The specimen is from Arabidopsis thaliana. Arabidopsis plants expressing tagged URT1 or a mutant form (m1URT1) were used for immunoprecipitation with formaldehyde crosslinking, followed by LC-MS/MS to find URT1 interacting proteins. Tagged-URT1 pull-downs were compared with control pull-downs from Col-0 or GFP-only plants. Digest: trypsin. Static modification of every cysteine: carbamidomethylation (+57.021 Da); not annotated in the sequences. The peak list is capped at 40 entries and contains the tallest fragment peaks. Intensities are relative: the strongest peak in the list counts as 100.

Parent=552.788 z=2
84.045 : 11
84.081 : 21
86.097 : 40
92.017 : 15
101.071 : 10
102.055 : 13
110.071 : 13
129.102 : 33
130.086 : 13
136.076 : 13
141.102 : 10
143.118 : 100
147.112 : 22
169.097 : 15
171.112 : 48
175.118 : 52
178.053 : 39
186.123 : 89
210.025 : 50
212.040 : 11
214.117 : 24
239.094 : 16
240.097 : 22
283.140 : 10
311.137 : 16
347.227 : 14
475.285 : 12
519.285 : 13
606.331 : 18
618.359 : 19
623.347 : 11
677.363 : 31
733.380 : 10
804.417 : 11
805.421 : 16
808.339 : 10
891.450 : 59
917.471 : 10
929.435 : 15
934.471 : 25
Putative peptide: AVEQAMQTVK
Match probability: 0.99
Elemental formula: C46H81N13O16S
Intensity explained: 40%
Residues whose order the peaks leave open: A1-V2, T8-V9
Labelled peaks:
84.045 → immonium E-H2O
84.081 → immonium K-NH3
101.071 → immonium Q
102.055 → immonium E
129.102 → y1-H2O+
130.086 → y1-NH3+
143.118 → a2+
147.112 → y1+
171.112 → b2+
347.227 → y3+
475.285 → y4+
606.331 → y5+
677.363 → y6+
805.421 → y7+
934.471 → y8+